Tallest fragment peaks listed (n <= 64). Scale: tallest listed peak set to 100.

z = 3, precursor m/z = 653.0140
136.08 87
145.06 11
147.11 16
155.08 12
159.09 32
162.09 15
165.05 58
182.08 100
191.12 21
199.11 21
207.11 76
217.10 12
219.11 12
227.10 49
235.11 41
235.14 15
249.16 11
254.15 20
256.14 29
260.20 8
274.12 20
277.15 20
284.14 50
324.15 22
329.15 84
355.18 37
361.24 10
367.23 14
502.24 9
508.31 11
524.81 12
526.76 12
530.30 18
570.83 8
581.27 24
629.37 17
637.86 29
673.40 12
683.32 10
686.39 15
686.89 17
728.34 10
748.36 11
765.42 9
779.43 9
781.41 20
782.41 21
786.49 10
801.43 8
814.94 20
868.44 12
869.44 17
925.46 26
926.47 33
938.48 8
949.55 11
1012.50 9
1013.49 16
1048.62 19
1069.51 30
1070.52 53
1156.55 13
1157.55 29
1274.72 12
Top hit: no reliable match

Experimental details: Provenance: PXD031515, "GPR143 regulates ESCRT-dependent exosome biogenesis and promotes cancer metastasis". In terms of species, the sample is from Homo sapiens. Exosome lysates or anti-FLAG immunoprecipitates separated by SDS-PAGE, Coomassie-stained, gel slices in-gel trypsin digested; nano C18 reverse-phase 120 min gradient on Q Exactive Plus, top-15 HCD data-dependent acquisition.